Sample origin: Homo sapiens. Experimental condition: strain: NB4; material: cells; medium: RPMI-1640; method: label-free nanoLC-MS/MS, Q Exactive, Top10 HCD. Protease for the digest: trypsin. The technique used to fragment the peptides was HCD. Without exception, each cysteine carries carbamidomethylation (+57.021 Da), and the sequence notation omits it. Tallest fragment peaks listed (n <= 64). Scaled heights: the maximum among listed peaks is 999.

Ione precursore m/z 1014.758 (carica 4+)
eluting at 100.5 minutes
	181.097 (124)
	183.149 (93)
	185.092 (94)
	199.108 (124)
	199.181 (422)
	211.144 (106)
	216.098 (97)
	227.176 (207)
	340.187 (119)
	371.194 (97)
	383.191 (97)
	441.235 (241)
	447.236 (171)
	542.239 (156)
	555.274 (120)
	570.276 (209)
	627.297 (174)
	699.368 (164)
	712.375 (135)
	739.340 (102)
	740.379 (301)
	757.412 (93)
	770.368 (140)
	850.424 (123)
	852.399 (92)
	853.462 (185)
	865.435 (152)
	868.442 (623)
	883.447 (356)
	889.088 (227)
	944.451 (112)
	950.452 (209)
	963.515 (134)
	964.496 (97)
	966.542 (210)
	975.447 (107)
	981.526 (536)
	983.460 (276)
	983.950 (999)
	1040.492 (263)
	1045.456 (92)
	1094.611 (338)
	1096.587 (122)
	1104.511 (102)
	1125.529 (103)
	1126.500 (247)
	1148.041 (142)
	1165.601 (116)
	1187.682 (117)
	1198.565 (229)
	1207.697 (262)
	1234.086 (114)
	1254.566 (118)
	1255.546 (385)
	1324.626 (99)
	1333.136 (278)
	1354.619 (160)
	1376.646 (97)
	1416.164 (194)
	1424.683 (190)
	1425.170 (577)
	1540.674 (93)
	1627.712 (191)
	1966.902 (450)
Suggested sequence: IIPTLEEGLQLPSPTATSQLPLESDAVECLNYQ[Deamidated]HYK, 95%; alternatively IIPTLEEGLQLPSPTATSQLPLESDAVECLN[Deamidated]YQHYK, 5%
Chemical formula: C180H283N43O61S; Matched intensity: 66%; Protein match: Heterogeneous nuclear ribonucleoprotein K (HNRNPK, P61978); Protein positions: 104-139; Species: Homo sapiens; Observed mass: 4055.003 Da; Stretches of unproven order: P3-G8, P14-T15, P21-E23, D25-A26, C29-N31, Y32-Q33, H34-K36
Peak assignments for the first candidate: 447.24 -> y3; 739.34 -> y5; 1126.50 -> y8; 1255.55 -> y9; 1354.62 -> y10; 1540.67 -> y12; 1627.71 -> y13; 1966.90 -> y16; 983.95 -> y16²⁺; 1040.49 -> y17²⁺; 1104.51 -> y18²⁺; 1148.04 -> y19²⁺; 1198.57 -> y20²⁺; 1234.09 -> y21²⁺; 1333.14 -> y23²⁺; 889.09 -> y23³⁺; 1376.65 -> y24²⁺; 1425.17 -> y25²⁺; 950.45 -> y25³⁺; 227.18 -> b2; 853.46 -> b8; 966.54 -> b9; 1094.61 -> b10; 1207.70 -> b11; 975.45 -> y16-NH3²⁺; 1324.63 -> y23-NH3²⁺; 1416.16 -> y25-H2O²⁺; 199.18 -> a2; 181.10 -> internal PT-H2O; 183.15 -> internal IP-CO; 185.09 -> internal PS; 199.11 -> internal PT; 211.14 -> internal IP; 216.10 -> internal SQ; 340.19 -> internal PLE; 371.19 -> internal PTAT; 383.19 -> internal PSPT; 441.24 -> internal PTLE; 570.28 -> internal PTLEE; 627.30 -> internal PTLEEG